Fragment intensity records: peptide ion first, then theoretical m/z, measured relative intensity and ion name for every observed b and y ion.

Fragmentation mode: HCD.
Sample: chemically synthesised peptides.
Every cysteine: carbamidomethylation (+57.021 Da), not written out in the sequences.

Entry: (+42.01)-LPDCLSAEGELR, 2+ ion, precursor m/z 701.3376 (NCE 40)
175.119 <52> y1 / 288.203 <46> y2 / 474.267 <40> y4
603.310 <18> y5 / 674.347 <30> y6 / 761.379 <100> y7
874.463 <36> y8 / 1034.494 <39> y9 / 1149.521 <39> y10
1246.573 <4> y11

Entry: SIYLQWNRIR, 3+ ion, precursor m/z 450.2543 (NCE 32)
175.119 <14> y1 / 201.123 <8> b2 / 288.203 <4> y2
372.717 <4> y5++ / 436.746 <11> y6++ / 493.288 <19> y7++
574.820 <100> y8++ / 631.362 <2> y9++ / 744.426 <2> y5

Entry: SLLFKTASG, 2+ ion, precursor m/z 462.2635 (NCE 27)
163.071 <9> y2 / 201.123 <70> b2 / 314.207 <11> b3
335.156 <2> y4 / 362.205 <18> y7++ / 461.276 <1> b4
463.251 <28> y5 / 610.320 <74> y6 / 723.404 <100> y7
761.456 <3> b7

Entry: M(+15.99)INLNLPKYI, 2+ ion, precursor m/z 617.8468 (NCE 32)
132.102 <8> y1 / 261.127 <32> b2 / 295.165 <23> y2
375.170 <32> b3 / 423.260 <11> y3 / 488.254 <12> b4
520.313 <100> y4 / 602.297 <15> b5 / 633.397 <11> y5
715.381 <22> b6 / 747.440 <13> y6 / 860.524 <10> y7
940.528 <2> b8 / 974.567 <34> y8 / 1087.651 <5> y9

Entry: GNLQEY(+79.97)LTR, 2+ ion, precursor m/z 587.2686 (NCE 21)
172.072 <33> b2 / 175.119 <16> y1 / 276.167 <20> y2
285.156 <44> b3 / 389.251 <11> y3 / 413.214 <17> b4
445.194 <25> y6++ / 501.736 <100> y7++ / 542.257 <9> b5
558.758 <13> y8++ / 632.280 <38> y4 / 761.323 <82> y5
785.287 <4> b6 / 889.382 <39> y6 / 898.371 <7> b7
999.418 <4> b8 / 1002.466 <15> y7

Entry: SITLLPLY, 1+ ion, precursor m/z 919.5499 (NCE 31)
182.081 <5> y1 / 201.123 <15> b2 / 295.165 <17> y2
302.171 <69> b3 / 392.218 <100> y3 / 415.255 <58> b4
505.302 <12> y4 / 528.339 <11> b5 / 625.392 <5> b6

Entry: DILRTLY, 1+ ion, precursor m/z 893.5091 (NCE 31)
182.081 <4> y1 / 229.118 <26> b2 / 295.165 <2> y2
342.202 <20> b3 / 396.213 <2> y3 / 498.303 <38> b4
552.314 <8> y4 / 599.351 <13> b5 / 665.398 <38> y5
712.435 <19> b6 / 778.482 <100> y6

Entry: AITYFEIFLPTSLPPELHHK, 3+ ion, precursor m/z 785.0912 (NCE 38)
147.113 <9> y1 / 185.128 <35> b2 / 284.172 <16> y2
286.176 <18> b3 / 380.709 <4> y6++ / 421.231 <20> y3
429.235 <13> y7++ / 449.239 <2> b4 / 534.315 <10> y4
628.343 <5> y11++ / 663.357 <2> y5 / 725.350 <5> b6
760.410 <23> y6 / 838.435 <2> b7 / 857.463 <100> y7
970.547 <8> y8 / 1057.579 <8> y9 / 1141.615 <3> y19++
1158.627 <5> y10 / 1255.679 <33> y11 / 1368.763 <5> y12
1515.832 <2> y13